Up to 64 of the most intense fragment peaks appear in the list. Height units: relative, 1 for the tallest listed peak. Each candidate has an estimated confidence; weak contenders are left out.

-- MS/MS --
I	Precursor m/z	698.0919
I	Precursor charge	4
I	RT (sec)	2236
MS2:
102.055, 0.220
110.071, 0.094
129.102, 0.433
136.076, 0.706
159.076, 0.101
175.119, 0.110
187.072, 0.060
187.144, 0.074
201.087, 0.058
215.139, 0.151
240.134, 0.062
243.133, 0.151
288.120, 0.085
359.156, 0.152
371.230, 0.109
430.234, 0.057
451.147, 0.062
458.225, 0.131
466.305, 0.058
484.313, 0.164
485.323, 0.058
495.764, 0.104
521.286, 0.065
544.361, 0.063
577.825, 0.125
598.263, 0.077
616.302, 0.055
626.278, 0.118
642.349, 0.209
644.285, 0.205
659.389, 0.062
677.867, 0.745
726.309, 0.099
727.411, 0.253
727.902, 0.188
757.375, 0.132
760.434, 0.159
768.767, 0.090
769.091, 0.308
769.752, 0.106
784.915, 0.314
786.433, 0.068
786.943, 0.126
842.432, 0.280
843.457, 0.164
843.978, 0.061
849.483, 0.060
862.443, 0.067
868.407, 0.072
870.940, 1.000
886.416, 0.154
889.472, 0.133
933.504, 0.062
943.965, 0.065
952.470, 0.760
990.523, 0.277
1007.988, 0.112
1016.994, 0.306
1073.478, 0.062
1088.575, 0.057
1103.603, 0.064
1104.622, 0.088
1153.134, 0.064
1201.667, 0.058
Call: TGEAVGEIEYGDDVAELSILREHMR
How sure: 75%
Not ruled out: TGEAVGEIEYGDDVAELSLLREHMR - 20%
The I/L forms fit the peaks equally well.
Peak identities, taking the likeliest candidate: 102.055 Imm-E, 110.071 Imm-H, 136.076 Imm-Y, 159.076 b2, 175.119 y1, 187.072 int GE, 201.087 int EA, 288.120 b3, 359.156 b4, 451.147 int YGDD, 458.225 b5, 521.286 y8²⁺, 577.825 y9²⁺, 626.278 b7-H2O, 642.349 y10²⁺, 644.285 b7, 677.867 y11²⁺, 757.375 b8, 784.915 y13²⁺, 842.432 y14²⁺, 868.407 b9-H2O, 870.940 y15²⁺, 886.416 b9, 943.965 y16-NH3²⁺, 952.470 y16²⁺, 1007.988 y17-H2O²⁺, 1016.994 y17²⁺
Probably mixed in: IEKLPLVDEHGVLAGLITETDIQKR [z=4] - 243.133 b2, 371.230 b3, 484.313 b4, 544.361 y4, 659.389 y5, 760.434 y6, 889.472 y7, 990.523 y8, 1103.603 y9

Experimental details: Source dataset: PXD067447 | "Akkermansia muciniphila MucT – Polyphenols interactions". The specimen is from Akkermansia muciniphila ATCC BAA-835. Recorded for this sample: strain: MucT (ATCC BAA-835); material: cells; medium: basal medium; treatment: vehicle control; time: 21 h. Proteolytic enzyme: trypsin. The peptide ions were fragmented by HCD; the mass spectrometer was Orbitrap Exploris 480.